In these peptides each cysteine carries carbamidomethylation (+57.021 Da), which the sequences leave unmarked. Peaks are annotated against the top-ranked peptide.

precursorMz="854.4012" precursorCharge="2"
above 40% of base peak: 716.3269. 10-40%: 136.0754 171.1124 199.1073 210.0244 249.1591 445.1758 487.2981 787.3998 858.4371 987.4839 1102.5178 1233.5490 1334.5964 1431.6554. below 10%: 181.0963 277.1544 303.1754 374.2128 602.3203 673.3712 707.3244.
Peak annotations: [(136.0754, "Imm-Y"), (171.1124, "internal PT-CO"), (181.0963, "internal PT-H2O"), (199.1073, "internal PT"), (249.1591, "a2"), (277.1544, "b2"), (303.1754, "y3"), (374.2128, "b3"), (445.1758, "internal PTMD"), (487.2981, "y5"), (602.3203, "y6"), (673.3712, "y7"), (707.3244, "y14-H2O²⁺"), (716.3269, "y14²⁺"), (787.3998, "y8"), (858.4371, "y9"), (987.4839, "y10"), (1102.5178, "y11"), (1233.5490, "y12"), (1334.5964, "b12"), (1431.6554, "y14")]
Rank 1: LYPTMDEANADLAAGR
Probability correct: 99%
Precursor mass error: -3.2 ppm; Bonds covered: 12 of 15; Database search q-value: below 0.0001; Organism: Pseudomonas putida; Precursor neutral mass: 1706.788 Da; Order taken from the database: L1-Y2, A14-R16

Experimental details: Organism of origin: Pseudomonas putida KT2440. Conditions of this sample: strain: PaW85 (KT2440 isogenic); material: whole cells; genotype: wild type; medium: M9 glucose + casamino acids; time: mid-log phase. Enzymatic digestion was performed using trypsin. The peptides were measured on LTQ Orbitrap XL.